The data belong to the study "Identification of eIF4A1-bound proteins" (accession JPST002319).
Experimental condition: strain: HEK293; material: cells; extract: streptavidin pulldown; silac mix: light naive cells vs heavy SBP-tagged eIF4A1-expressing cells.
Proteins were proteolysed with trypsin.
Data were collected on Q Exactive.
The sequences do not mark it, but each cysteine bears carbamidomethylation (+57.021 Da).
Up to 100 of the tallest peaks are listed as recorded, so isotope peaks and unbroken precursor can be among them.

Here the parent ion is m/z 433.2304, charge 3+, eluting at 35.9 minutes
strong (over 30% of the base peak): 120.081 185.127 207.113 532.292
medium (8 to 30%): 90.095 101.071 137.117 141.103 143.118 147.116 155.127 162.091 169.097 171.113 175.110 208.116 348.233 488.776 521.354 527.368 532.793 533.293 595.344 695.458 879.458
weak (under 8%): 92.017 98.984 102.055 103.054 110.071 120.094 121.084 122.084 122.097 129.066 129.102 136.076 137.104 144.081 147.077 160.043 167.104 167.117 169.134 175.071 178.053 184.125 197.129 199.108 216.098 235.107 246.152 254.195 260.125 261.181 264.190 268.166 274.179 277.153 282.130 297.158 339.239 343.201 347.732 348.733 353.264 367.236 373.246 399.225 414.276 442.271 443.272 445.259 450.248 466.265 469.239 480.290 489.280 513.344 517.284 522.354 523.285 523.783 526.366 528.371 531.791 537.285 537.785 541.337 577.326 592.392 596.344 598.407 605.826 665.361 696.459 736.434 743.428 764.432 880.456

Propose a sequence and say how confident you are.
SFSSQR(+10)PVVDR(+10)
Match probability: 99%

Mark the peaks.
101.07 is Q immonium, 120.08 is F immonium, 121.08 is F immonium isotope, 167.12 is y1-H2O, 185.13 is y1, 207.11 is a2, 208.12 is a2 isotope, 235.11 is b2, 399.23 is y3, 445.26 is y7++, 469.24 is SSQR(+10) internal, 488.78 is y8++, 489.28 is y8++ isotope, 523.29 is y9-H2O++, 523.78 is y9-H2O++ isotope, 532.29 is y9++, 532.79 is y9++ isotope, 533.29 is y9++ 2nd isotope, 595.34 is y5, 596.34 is y5 isotope, 605.83 is y10++

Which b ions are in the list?
b2.

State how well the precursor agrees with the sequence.
That is an error of +0.3 ppm, since the calculated m/z is 433.2303.

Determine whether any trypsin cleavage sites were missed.
No, none.